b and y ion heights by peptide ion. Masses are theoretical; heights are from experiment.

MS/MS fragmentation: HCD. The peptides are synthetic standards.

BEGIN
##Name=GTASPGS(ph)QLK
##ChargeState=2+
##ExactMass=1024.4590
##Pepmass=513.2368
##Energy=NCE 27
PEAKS
(867.3972; 23) y8
(796.3600; 34) y7
(709.3280; 100) y6
(434.2022; 4) y8^2
(398.6837; 20) y7^2
(355.1677; 52) y6^2
(317.1456; 23) b4
(260.1969; 11) y2
(230.1135; 4) b3
(159.0764; 25) b2
(147.1128; 46) y1
END

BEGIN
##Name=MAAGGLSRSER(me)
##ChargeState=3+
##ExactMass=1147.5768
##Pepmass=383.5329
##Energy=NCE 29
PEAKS
(509.2754; 100) y10^2
(473.7569; 91) y9^2
(438.2383; 23) y8^2
(409.7276; 4) y7^2
(405.2092; 3) y3
(324.6748; 1) y5^2
(318.1772; 1) y2
(274.1220; 1) b3
(203.0849; 9) b2
(189.1346; 14) y1
END

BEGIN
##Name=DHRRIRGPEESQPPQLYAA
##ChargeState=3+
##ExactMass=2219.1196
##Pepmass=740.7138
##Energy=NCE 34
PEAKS
(1030.5247; 3) b17^2
(948.9930; 26) b16^2
(892.4510; 58) b15^2
(891.5020; 8) b7
(828.4230; 5) y15^2
(779.8953; 4) b13^2
(759.4036; 8) y7
(731.3689; 100) b12^2
(667.3396; 4) b11^2
(623.8236; 5) b10^2
(559.3023; 7) b9^2
(253.0931; 2) b2
(161.0921; 19) y2
END

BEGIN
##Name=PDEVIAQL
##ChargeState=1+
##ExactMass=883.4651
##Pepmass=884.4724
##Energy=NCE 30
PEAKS
(753.3777; 5) b7
(625.3192; 13) b6
(554.2820; 23) b5
(444.2816; 1) y4
(441.1980; 100) b4
(342.1296; 73) b3
(331.1976; 3) y3
(260.1605; 3) y2
(213.0870; 15) b2
END

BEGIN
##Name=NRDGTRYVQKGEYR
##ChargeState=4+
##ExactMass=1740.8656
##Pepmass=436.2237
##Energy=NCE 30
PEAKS
(652.3413; 20) y5
(609.8206; 22) b10^2
(545.7731; 73) b9^2
(524.2463; 100) y4
(523.2586; 6) b13^3
(491.2478; 5) y12^3
(481.7438; 64) b8^2
(468.9041; 4) b12^3
(467.2249; 20) y3
(452.9055; 26) y11^3
(432.2096; 85) b7^2
(425.8899; 5) b11^3
(386.1783; 19) b3
(350.6779; 17) b6^2
(338.1823; 50) y2
(326.6743; 8) y5^2
(271.1513; 3) b2
(262.6268; 4) y4^2
(175.1190; 6) y1
END

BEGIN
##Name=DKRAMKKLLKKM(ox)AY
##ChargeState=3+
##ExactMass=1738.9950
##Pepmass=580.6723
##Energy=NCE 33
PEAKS
(1010.6067; 8) y8
(882.5117; 33) y7
(858.4978; 15) b7
(779.9678; 8) b13^2
(769.4277; 38) y6
(744.4493; 19) b12^2
(730.4028; 73) b6
(670.9316; 29) b11^2
(656.3436; 27) y5
(606.8841; 25) b10^2
(602.3079; 17) b5
(542.8366; 48) b9^2
(528.2487; 21) y4
(505.8070; 27) y8^2
(486.2946; 88) b8^2
(441.7595; 13) y7^2
(429.7525; 100) b7^2
(400.2303; 6) b3
(400.1537; 8) y3
(385.2175; 4) y6^2
(365.7051; 31) b6^2
(253.1183; 23) y2
(182.0812; 38) y1
END

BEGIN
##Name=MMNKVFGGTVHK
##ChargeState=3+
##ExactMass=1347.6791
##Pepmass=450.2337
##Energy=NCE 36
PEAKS
(1086.6055; 1) y10
(972.5625; 7) y9
(844.4676; 48) y8
(745.3992; 89) y7
(609.3266; 2) y11^2
(604.2946; 15) b5
(598.3307; 63) y6
(543.8063; 3) y10^2
(541.3093; 13) y5
(505.2261; 5) b4
(486.7849; 5) y9^2
(484.2878; 4) y4
(422.7374; 1) y8^2
(383.2401; 15) y3
(377.1312; 8) b3
(373.2032; 3) y7^2
(284.1717; 100) y2
(263.0883; 13) b2
(147.1128; 23) y1
END

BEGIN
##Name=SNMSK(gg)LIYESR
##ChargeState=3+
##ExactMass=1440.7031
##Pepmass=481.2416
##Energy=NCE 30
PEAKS
(1109.5950; 1) y8
(1022.5629; 1) y7
(888.4608; 2) b7
(780.4250; 16) y6
(775.3767; 16) b6
(667.3409; 33) y5
(662.2927; 3) b5
(620.8214; 2) y9^2
(554.2569; 100) y4
(511.7851; 3) y7^2
(420.1548; 2) b4
(391.1936; 25) y3
(334.1741; 2) y5^2
(333.1227; 4) b3
(277.6321; 5) y4^2
(262.1510; 23) y2
(202.0822; 22) b2
(175.1190; 7) y1
END

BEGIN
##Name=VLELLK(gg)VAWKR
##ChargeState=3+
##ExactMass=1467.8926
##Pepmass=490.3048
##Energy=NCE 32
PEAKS
(1127.7048; 6) y8
(1014.6207; 22) y7
(901.5366; 43) y6
(685.4194; 54) y10^2
(659.3987; 70) y5
(628.8773; 100) y9^2
(568.3705; 2) b5
(564.3560; 59) y8^2
(560.3303; 53) y4
(507.8140; 50) y7^2
(489.2932; 27) y3
(455.2864; 5) b4
(451.2720; 30) y6^2
(342.2024; 12) b3
(330.2030; 2) y5^2
(303.2139; 14) y2
(280.6688; 1) y4^2
(213.1598; 38) b2
(175.1190; 24) y1
END

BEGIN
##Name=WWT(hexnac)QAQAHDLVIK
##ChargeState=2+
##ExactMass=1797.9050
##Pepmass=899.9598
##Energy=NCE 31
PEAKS
(1122.6266; 34) y10
(994.5680; 88) y9
(724.4352; 41) y6
(587.3763; 35) y5
(373.1659; 100) b2
(260.1969; 98) y2
(147.1128; 44) y1
END

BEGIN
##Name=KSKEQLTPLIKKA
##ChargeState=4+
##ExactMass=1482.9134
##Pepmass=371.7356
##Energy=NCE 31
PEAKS
(815.4622; 3) b7
(770.5134; 3) y7
(669.4658; 42) y6
(601.3304; 5) b5
(572.4130; 18) y5
(513.3031; 2) b9^2
(459.3289; 62) y4
(456.7611; 17) b8^2
(452.6134; 12) y12^3
(442.3024; 8) y8^2
(423.6027; 2) y11^3
(408.2347; 32) b7^2
(357.7109; 7) b6^2
(346.2449; 90) y3
(335.2365; 70) y6^2
(286.7101; 2) y5^2
(230.1681; 7) y4^2
(218.1499; 100) y2
(216.1343; 23) b2
END

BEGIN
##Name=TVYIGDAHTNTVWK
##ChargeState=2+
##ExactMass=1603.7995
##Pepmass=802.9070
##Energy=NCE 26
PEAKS
(1458.7012; 4) b13
(1404.6907; 15) y12
(1272.6219; 12) b12
(1241.6273; 22) y11
(1128.5432; 62) y10
(1072.5059; 9) b10
(1071.5217; 14) y9
(956.4948; 17) y8
(885.4577; 14) y7
(857.4152; 7) b8
(752.3832; 9) y13^2
(748.3988; 11) y6
(702.8489; 100) y12^2
(649.3192; 5) b6
(621.3173; 33) y11^2
(564.7753; 18) y10^2
(477.2708; 7) b4
(364.1867; 58) b3
(333.1921; 29) y2
(201.1234; 39) b2
(147.1128; 13) y1
END

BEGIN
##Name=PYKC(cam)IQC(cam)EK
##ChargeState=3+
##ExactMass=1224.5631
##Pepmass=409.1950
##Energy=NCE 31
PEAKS
(965.4543; 6) y7
(837.3593; 100) y6
(790.3916; 1) b6
(677.3287; 28) y5
(662.3331; 4) b5
(564.7625; 58) y8^2
(564.2446; 33) y4
(549.2490; 21) b4
(540.2361; 1) b8^2
(483.2308; 45) y7^2
(475.7148; 4) b7^2
(436.1860; 51) y3
(395.6995; 4) b6^2
(389.2183; 6) b3
(331.6702; 3) b5^2
(276.1554; 8) y2
(275.1281; 11) b4^2
(261.1234; 17) b2
(195.1128; 1) b3^2
(147.1128; 26) y1
END